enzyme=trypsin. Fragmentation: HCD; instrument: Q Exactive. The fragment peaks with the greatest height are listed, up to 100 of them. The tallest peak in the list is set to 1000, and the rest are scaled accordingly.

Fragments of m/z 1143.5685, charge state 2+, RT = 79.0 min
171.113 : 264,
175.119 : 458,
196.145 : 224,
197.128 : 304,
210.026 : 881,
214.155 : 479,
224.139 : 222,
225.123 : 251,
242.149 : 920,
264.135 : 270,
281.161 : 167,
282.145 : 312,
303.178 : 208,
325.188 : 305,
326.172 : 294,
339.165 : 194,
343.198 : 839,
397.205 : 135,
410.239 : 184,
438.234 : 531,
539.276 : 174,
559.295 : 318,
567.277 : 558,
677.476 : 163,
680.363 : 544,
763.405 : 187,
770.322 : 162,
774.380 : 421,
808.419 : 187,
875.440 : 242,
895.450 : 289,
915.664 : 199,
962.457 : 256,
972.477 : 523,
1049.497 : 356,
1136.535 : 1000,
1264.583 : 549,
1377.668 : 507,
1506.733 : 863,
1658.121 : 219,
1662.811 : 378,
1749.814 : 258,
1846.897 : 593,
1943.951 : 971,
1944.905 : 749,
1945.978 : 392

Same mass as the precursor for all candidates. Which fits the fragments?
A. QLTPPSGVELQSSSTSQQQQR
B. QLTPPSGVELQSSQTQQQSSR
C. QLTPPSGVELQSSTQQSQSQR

A - QLTPPSGVELQSSSTSQQQQR. Looking at matched b and y ions, we get 18 for A, 14 for B and 15 for C.

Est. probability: 99%
Peaks accounted for: 175.119 (y1) | 303.178 (y2) | 559.295 (y4) | 774.380 (y6) | 875.440 (y7) | 962.457 (y8) | 1049.497 (y9) | 1136.535 (y10) | 1264.583 (y11) | 1377.668 (y12) | 1506.733 (y13) | 1662.811 (y15) | 1749.814 (y16) | 1846.897 (y17) | 1943.951 (y18) | 972.477 (y18++) | 242.149 (b2) | 343.198 (b3) | 224.139 (b2-H2O) | 225.123 (b2-NH3) | 325.188 (b3-H2O) | 326.172 (b3-NH3) | 763.405 (b8-NH3) | 214.155 (a2) | 264.135 (int PPS-H2O) | 282.145 (int PPS) | 339.165 (int PPSG) | 438.234 (int PPSGV) | 567.277 (int PPSGVE)